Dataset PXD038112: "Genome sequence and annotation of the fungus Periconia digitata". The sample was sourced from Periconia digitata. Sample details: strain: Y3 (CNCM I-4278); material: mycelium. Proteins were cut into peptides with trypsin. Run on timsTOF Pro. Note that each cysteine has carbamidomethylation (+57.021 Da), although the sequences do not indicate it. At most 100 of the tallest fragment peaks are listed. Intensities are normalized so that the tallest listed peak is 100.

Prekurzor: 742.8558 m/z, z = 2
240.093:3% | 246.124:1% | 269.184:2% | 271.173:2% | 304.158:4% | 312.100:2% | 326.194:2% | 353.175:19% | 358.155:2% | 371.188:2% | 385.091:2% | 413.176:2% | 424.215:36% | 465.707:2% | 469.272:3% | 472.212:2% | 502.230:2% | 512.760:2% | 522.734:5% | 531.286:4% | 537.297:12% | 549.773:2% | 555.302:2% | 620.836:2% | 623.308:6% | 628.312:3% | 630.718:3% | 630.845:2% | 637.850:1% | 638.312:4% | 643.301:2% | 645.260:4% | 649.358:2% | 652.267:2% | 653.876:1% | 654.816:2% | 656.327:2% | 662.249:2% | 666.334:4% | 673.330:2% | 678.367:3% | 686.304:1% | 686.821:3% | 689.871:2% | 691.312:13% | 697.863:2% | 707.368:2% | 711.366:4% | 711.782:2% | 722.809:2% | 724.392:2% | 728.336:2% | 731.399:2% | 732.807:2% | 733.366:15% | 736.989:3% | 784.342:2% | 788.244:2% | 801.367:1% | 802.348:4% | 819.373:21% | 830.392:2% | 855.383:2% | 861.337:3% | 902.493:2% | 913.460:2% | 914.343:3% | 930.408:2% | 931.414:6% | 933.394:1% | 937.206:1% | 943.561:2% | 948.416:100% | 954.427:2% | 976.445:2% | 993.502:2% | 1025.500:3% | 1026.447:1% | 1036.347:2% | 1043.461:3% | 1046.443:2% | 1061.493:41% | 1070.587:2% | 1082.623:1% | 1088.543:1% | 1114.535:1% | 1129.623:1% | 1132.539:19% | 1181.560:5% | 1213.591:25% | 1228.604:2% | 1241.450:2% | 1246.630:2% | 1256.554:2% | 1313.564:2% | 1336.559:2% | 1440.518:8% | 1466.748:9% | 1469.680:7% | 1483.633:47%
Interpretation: [Gln->pyro-Glu]-QQLAIEQCNIER, probability 99%
PTMs: cyclisation to pyroglutamate on the N-terminus
Molecular formula: C61H101N19O22S
Calculated monoisotopic mass: 1483.7089 Da
Mass error: -8.0 ppm
Organism: Periconia digitata
Observed mass: 1483.697 Da
Order taken from the database: Q1-Q2, N9-I10, E11-R12
Ion assignments: {"y7": 948.416, "y8": 1061.493, "b4": 424.215, "y6": 819.373, "b3": 353.175, "y9": 1132.539, "y5": 691.312, "b5": 537.297, "y10 2+": 623.308, "y8-NH3 2+": 522.734, "b10": 1181.560, "b6": 666.334, "y4": 531.286, "y2": 304.158, "y6-NH3": 802.348, "b2": 240.093, "b8": 954.427, "y10-NH3": 1228.604, "int IEQ": 371.188, "y7-H2O": 930.408, "y7-H2O 2+": 465.707, "y6-H2O": 801.367, "y9-H2O": 1114.535}